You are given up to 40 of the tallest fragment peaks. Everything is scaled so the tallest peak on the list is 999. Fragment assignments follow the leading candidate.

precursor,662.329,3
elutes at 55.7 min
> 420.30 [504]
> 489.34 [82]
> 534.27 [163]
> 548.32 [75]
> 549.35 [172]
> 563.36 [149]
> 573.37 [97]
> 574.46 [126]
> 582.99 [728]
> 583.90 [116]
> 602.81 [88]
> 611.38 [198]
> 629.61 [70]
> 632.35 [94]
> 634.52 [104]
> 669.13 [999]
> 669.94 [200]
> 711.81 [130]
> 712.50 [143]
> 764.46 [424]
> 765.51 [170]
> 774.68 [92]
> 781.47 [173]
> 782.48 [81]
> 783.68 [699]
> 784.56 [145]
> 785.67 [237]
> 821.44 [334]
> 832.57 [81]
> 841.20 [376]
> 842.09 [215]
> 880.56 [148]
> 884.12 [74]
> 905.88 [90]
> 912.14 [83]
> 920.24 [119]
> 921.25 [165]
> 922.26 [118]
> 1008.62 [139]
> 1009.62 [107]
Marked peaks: y4 at 563.36 | y5 +W[Dioxidation] at 781.47 | y6 +V at 880.56 | y7 +Q at 1008.62 | y8++ +R at 582.99 | y10++ +GD at 669.13 | y12++ +ND at 783.68 | b1 +[iTRAQ8plex]-D at 420.30 | b2 +N at 534.27 | b5 +DGD at 821.44 | b6++ +R at 489.34 | b8++ +QV at 602.81 | b9++ +W[Dioxidation] at 711.81 | b10++ +F at 785.67 | b12++ +LQ at 905.88 | y5-NH3 at 764.46 | b3-NH3 at 632.35 | y5-NH3 isotope at 765.51 | y5 isotope at 782.48 | y7 isotope at 1009.62
Candidate: [iTRAQ8plex]-DNDGDRQVW[Dioxidation]FLQR
ID confidence: 90%
Modified residues: an iTRAQ 8-plex tag on the N-terminus and dioxidation on W9; Cleavages seen: 10 of 12; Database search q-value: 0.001

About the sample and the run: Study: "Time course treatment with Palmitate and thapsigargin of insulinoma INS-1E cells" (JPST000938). Material from Rattus rattus was analysed. The sample: material: INS-1E insulinoma cells; strain: INS-1E. Protein digestion was performed with trypsin. These are CID spectra acquired on LTQ Orbitrap Velos. Low-resolution MS/MS; allow 0.5 m/z on fragment masses.